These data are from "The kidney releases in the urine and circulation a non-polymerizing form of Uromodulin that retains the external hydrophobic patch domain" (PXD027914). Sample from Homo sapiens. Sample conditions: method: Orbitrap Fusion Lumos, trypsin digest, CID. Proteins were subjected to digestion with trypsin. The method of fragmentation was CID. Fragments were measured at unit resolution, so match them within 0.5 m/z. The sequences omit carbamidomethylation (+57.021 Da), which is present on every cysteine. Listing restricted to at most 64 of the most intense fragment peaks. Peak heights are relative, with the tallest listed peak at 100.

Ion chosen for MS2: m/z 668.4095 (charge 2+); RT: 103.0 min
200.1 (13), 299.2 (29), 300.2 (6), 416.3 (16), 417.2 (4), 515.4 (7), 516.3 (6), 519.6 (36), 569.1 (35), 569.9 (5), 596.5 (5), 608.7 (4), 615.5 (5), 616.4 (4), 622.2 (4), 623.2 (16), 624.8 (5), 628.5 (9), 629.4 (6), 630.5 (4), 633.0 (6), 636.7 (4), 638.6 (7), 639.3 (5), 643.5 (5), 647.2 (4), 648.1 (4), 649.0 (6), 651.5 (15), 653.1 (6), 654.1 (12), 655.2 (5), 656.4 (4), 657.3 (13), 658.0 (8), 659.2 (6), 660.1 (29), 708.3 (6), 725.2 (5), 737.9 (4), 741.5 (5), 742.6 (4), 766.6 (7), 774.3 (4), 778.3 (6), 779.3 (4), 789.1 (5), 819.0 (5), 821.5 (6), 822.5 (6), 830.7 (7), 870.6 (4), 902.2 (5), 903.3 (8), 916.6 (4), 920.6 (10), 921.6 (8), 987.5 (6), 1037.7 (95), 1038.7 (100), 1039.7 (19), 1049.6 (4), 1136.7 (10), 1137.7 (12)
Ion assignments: {"b(2)": 200.1, "b(3)": 299.2, "y(4)": 416.3, "y(4) isotope": 417.2, "y(5)": 515.4, "y(10)++": 519.6, "y(11)++": 569.1, "y(6)": 628.5, "y(12)++": 633.0, "y(7)": 741.5, "b(8)": 821.5, "b(9)": 920.6, "y(10)": 1037.7, "y(11)": 1136.7}
Sequences that fit:
1. AQVPAQLLVGALR, very high, 99%
Modifications: none
Calculated monoisotopic mass: 1334.8034 Da
Intensity explained: 39%
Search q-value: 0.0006
Protein match: Monocyte differentiation antigen CD14 (CD14, P08571)
Location: 99-111
Protein's organism: Homo sapiens